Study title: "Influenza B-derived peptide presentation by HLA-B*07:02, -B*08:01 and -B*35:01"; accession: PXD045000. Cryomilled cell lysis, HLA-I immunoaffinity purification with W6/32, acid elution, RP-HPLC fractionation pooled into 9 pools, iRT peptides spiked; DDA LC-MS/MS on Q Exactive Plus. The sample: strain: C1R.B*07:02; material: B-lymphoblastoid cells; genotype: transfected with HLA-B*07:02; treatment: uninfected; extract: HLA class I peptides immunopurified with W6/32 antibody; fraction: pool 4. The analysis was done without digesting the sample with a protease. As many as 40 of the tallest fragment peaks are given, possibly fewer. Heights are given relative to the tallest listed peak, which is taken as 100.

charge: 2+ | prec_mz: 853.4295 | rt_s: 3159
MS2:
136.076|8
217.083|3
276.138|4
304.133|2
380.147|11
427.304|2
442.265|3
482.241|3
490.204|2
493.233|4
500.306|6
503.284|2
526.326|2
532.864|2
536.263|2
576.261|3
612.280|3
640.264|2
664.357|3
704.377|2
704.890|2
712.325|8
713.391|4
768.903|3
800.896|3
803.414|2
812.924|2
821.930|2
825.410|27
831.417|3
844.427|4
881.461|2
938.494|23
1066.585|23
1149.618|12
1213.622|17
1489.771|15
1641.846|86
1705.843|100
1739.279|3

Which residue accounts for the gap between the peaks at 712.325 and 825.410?
The gap comes to 113.085. The residue that fits is leucine or isoleucine (L/I), residue mass 113.084.

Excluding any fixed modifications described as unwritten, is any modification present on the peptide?
Yes, it is modified: oxidation on M5.

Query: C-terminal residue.
The residue is serine (S).

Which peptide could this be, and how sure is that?
TDYLM[Oxidation]KILTERGYS - 0.99

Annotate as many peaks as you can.
y4 (482.241) | y6 (712.325) | y7 (825.410) | y8 (938.494) | y9 (1066.585) | y10 (1213.622) | y12 (1489.771) | b2 (217.083) | b3 (380.147) | b4 (493.233) | b5 (640.264) | b7 (881.461) | b13++ (800.896) | precursor-H2O++ (844.427) | precursor (1705.843) | imm(Y) (136.076)

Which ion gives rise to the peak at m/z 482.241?
The identity of the m/z 482.241 peak is y4: the last 4 residues (RGYS), charge 1+.